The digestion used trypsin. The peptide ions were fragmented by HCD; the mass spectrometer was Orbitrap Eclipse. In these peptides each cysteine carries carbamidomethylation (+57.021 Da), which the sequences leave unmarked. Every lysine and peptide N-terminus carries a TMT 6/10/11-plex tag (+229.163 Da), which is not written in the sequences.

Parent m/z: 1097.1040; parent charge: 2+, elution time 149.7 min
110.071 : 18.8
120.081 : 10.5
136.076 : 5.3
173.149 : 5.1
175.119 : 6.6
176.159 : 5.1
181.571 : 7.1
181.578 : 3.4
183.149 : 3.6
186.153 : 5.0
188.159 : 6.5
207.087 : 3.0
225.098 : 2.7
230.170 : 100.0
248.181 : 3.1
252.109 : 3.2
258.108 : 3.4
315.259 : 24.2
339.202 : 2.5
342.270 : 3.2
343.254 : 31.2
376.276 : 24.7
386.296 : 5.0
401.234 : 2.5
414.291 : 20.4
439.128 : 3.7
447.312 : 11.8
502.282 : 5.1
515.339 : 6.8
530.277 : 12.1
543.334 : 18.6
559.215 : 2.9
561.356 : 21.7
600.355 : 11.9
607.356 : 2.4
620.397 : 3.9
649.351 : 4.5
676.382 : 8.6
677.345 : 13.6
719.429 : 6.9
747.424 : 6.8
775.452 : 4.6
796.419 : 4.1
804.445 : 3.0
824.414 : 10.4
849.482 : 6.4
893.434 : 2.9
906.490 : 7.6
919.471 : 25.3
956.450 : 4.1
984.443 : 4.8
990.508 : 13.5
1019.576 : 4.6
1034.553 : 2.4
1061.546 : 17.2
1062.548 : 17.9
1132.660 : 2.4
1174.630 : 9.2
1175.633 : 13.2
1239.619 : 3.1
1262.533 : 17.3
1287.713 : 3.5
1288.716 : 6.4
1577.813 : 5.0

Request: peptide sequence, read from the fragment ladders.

Precursor record: m/z 1097.1040 | charge 2+ | neutral mass 2192.193 Da.

y-ion ladder, read starting at the C-terminus, from H2O plus a proton (19.018):
y1 376.276: +357.258 = K(+229.16)
y2 447.312: +71.036 = A
y3 561.356: +114.044 = N
y4 676.382: +115.026 = D
y5 775.452: +99.070 = V
y6 906.490: +131.038 = M
y7 1019.576: +113.086 = L/I
y8 1132.660: +113.084 = L/I
From the final y ion to the full peptide (MH+): 1060.54 = an unread stretch

Series: b; read from: N-terminus; start: a proton (1.007):
b1 343.254: +342.247 = L/I with the terminal +229.16
b2 414.291: +71.037 = A
b3 543.334: +129.043 = E
b4 600.355: +57.021 = G
b5 747.424: +147.069 = F
b6 804.445: +57.021 = G
b7 919.471: +115.026 = D
b8 990.508: +71.037 = A
b9 1061.546: +71.038 = A
b10 1174.630: +113.084 = L/I
b11 1287.713: +113.083 = L/I

IAEGFGDAALIMVDNAK matches; calculated mass 2192.192 Da. Telling L from I takes more than these masses.

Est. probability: 99%
Peaks accounted for:
m/z 120.081: imm F
m/z 230.170: cleaved tag
m/z 258.108: int(AEG)
m/z 315.259: a1
m/z 343.254: b1
m/z 376.276: y1
m/z 386.296: a2
m/z 414.291: b2
m/z 447.312: y2
m/z 515.339: a3
m/z 543.334: b3
m/z 561.356: y3
m/z 600.355: b4
m/z 676.382: y4
m/z 719.429: a5
m/z 747.424: b5
m/z 775.452: y5
m/z 804.445: b6
m/z 906.490: y6
m/z 919.471: b7
m/z 990.508: b8
m/z 1019.576: y7
m/z 1061.546: b9
m/z 1062.548: b9 iso1
m/z 1132.660: y8
m/z 1174.630: b10
m/z 1175.633: b10 iso1
m/z 1287.713: b11
Another precursor seems to contribute: GNEFFCYDLSHNPIQSSTDEITLAFR/3 at m/z 1097.53, with y1 175.119, b2 401.234, b3 530.277, y5 607.356, b4 677.345, b5 824.414, y7 849.482, b6 984.443, y11 1239.619, b8 1262.533, y14 1577.813